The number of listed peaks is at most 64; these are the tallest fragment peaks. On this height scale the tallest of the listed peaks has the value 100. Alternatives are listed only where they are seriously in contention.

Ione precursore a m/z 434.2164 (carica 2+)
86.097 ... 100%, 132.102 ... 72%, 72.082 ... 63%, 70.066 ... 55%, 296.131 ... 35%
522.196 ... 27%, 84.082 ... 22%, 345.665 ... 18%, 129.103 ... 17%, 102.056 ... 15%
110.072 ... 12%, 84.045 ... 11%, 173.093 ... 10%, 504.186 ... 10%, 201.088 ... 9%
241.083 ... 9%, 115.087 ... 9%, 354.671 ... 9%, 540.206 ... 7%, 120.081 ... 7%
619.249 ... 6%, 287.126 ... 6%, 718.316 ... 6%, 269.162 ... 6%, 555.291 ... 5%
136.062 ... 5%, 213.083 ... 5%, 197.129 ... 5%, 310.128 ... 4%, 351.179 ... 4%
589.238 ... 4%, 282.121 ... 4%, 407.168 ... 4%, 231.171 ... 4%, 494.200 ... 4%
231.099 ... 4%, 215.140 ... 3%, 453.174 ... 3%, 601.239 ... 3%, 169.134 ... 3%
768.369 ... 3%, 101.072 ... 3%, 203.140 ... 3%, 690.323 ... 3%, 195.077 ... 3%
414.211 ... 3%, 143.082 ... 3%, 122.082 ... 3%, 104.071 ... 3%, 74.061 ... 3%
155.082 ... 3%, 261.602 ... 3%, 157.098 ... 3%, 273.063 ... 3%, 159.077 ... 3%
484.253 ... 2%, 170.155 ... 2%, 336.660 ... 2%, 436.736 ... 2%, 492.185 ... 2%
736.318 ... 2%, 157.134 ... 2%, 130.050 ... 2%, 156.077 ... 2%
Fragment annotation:
m/z 86.097: Imm-L/I
m/z 132.102: y1+
m/z 72.082: Imm-V
m/z 70.066: Imm-P
m/z 522.196: b5-H2O+
m/z 102.056: a1+
m/z 110.072: Imm-H
m/z 84.045: Imm-E-H2O
m/z 241.083: b2-H2O+
m/z 540.206: b5+
m/z 619.249: b6-H2O+
m/z 718.316: b7-H2O+
m/z 197.129: PV internal
m/z 310.128: b6-H2O++
m/z 282.121: GHS internal
m/z 231.171: y2+
m/z 231.099: a2+
m/z 453.174: b4+
m/z 169.134: PV-CO internal
m/z 261.602: b5-H2O++
What it could be:
- EEGHSPVL (prob. 0.99)
Modified residues: none
Molecular formula: C37H58N10O14
Calculated monoisotopic mass: 866.4134 Da
Error: +5.6 ppm
Backbone bonds with an ion: 4 of 7
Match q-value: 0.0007
Residues whose order the peaks leave open: E1-H4

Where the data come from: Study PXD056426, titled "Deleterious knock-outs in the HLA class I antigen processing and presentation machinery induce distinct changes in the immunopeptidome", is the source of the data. Sample origin: Homo sapiens. Sample conditions: strain: HAP1; material: cultured cells; extract: HLA class I immunopeptides (W6/32 immunoprecipitation). These peptides were analyzed without prior protease digestion. The measurements used Q Exactive HF as the mass spectrometer and HCD for fragmentation.